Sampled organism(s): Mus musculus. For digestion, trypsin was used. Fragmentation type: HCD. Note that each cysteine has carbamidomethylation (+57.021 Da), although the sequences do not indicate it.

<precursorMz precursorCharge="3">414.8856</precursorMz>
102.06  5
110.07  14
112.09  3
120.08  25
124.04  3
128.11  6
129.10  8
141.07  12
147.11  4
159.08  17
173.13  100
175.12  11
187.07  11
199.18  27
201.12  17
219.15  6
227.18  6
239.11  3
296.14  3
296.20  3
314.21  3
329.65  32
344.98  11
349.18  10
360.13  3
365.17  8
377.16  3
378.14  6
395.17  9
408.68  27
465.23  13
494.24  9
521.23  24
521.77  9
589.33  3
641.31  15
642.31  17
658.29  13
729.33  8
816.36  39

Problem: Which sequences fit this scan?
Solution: SILISAHGN[Deamidated]SSR
P(correct): 0.95

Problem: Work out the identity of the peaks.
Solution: 110.07: immonium H, 112.09: immonium R-17, 141.07: internal SA-18, 159.08: internal SA, 173.13: a2, 175.12: y1, 199.18: internal IL-28, 201.12: b2, 227.18: internal IL, 296.14: internal SAH, 296.20: b3-18, 314.21: b3, 329.65: y6^2+, 349.18: y3, 365.17: y7^2+, 408.68: y8^2+, 465.23: y9^2+, 521.23: y5, 521.77: y10^2+, 658.29: y6, 729.33: y7, 816.36: y8

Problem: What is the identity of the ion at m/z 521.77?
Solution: For m/z 521.77, the assignment is y10^2+: the last 10 residues (LISAHGNSSR), charge 2+.